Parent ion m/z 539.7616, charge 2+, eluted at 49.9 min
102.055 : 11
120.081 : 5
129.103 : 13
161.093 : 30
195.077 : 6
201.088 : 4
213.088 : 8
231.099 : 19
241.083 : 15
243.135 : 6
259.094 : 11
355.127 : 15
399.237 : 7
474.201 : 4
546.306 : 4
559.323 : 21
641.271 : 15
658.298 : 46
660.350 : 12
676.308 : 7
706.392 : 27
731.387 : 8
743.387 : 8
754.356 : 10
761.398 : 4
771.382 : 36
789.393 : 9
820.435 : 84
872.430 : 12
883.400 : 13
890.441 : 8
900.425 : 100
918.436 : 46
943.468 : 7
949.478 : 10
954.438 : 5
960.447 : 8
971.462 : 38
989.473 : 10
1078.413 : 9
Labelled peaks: 161.093 [y2] | 559.323 [y5] | 706.392 [y6] | 820.435 [y7] | 949.478 [y8] | 259.094 [b2] | 676.308 [b5] | 789.393 [b6] | 918.436 [b7] | 989.473 [b8] | 241.083 [b2-H2O] | 355.127 [b3-H2O] | 658.298 [b5-H2O] | 771.382 [b6-H2O] | 900.425 [b7-H2O] | 971.462 [b8-H2O] | 102.055 [a1] | 231.099 [a2] | 761.398 [a6] | 890.441 [a7] | 201.088 [internal-EA] | 243.135 [internal-LE] | 399.237 [internal-RLE] | 546.306 [internal-FRLE] | 120.081 [imm F]
Leading candidate: EENFRLEAA - near certain, 99%
Modified residues: none
Theoretical neutral mass: 1077.5091 Da
Matched intensity: 81%
Backbone bonds with an ion: 8 of 8
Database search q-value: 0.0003
Source protein: Protein Hook homolog 1 (HOOK1, Q9UJC3)
Position in protein: 259-267
Organism: Homo sapiens
Neutral mass: 1077.509 Da
Order not fixed by the main ion series: none

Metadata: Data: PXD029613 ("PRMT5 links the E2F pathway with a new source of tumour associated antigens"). Derived from Homo sapiens. The sample: strain: HCT116; material: colon cancer cells. No protease step here; the peptides were measured undigested. MS used: Orbitrap Fusion Lumos.